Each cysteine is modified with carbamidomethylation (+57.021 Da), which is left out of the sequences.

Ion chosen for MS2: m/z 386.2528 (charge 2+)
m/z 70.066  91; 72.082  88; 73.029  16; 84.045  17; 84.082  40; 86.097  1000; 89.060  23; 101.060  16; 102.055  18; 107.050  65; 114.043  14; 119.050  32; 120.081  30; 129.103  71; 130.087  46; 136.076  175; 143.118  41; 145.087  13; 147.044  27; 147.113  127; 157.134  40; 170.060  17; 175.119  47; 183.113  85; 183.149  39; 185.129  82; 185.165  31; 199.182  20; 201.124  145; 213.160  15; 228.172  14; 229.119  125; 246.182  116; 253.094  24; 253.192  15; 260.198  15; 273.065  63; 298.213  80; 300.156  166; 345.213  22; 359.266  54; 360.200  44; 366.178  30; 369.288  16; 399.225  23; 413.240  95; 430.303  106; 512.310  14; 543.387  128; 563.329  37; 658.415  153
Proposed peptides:
* LDIALVK, near certain
Molecular formula: C36H66N8O10
Bonds covered: 6 of 6
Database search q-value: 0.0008
Source protein: ATP phosphoribosyltransferase (SMACR_02770, A0A8S8ZZE3)
Residues: 42-48
Observed mass: 770.491 Da
Marked peaks: 72.082 [imm V], 84.082 [imm K-NH3], 86.097 [imm L/I], 129.103 [y1-H2O], 130.087 [y1-NH3], 147.113 [y1], 157.134 [internal-IA-CO], 185.129 [internal-IA], 185.165 [internal-LV-CO], 201.124 [a2], 213.160 [internal-LV], 228.172 [y2-H2O], 229.119 [b2], 246.182 [y2], 298.213 [internal-IAL], 300.156 [internal-DIA], 359.266 [y3], 413.240 [b4], 430.303 [y4], 543.387 [y5], 658.415 [y6]

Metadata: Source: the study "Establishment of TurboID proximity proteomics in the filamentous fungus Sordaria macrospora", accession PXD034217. Sample: Sordaria macrospora. Experimental condition: material: mycelium; medium: Sordaria Westergaard's medium with 50 nM biotin and 40 mg/L arginine; time: 4 days growth; treatment: biotin boost 10 µM, 30 min; extract: biotin affinity purification (Strep-Tactin). The digesting enzyme was trypsin. MS/MS acquired on Q Exactive HF. These are deconvoluted peaks, so an ion of higher charge, the precursor included, can appear at its 1+ m/z.